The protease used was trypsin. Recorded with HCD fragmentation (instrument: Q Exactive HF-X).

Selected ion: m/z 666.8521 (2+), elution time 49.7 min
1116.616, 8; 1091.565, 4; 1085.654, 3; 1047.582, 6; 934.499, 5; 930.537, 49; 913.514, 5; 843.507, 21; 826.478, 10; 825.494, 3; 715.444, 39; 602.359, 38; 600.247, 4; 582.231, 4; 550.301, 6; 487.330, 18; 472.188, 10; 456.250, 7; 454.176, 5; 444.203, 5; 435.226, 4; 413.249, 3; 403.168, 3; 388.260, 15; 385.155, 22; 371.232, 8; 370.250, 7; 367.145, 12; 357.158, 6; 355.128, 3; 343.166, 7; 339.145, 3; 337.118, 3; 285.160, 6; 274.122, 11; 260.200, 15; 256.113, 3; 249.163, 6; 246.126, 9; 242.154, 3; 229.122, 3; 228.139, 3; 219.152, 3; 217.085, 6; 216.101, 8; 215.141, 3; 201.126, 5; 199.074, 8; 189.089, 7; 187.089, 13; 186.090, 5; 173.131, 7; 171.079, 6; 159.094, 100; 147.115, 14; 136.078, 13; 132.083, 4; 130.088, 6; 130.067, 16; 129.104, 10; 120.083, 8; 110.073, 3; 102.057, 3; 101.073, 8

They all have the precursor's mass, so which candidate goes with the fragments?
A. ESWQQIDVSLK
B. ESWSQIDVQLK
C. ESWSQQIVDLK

Best fit: B
Ion matches (b and y): 6 for A, 11 for B and 8 for C.

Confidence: 99%
Peaks accounted for:
101.073 → immonium Q
102.057 → a1
129.104 → y1-H2O
130.088 → y1-NH3
147.115 → y1
159.094 → immonium W
189.089 → a2
199.074 → b2-H2O
201.126 → int ID-CO
216.101 → int SQ
217.085 → b2
228.139 → int VQ
229.122 → int ID
242.154 → int QI
246.126 → int SW-CO
256.113 → int SW-H2O
260.200 → y2
274.122 → int SW
343.166 → int DVQ
370.250 → y3-H2O
371.232 → y3-NH3
385.155 → b3-H2O
388.260 → y3
403.168 → b3
413.249 → y7-H2O^2+
456.250 → int QIDV
472.188 → b4-H2O
487.330 → y4
550.301 → y9-NH3^2+
600.247 → b5-H2O
602.359 → y5
715.444 → y6
825.494 → y7-H2O
826.478 → y7-NH3
843.507 → y7
913.514 → y8-NH3
930.537 → y8
1116.616 → y9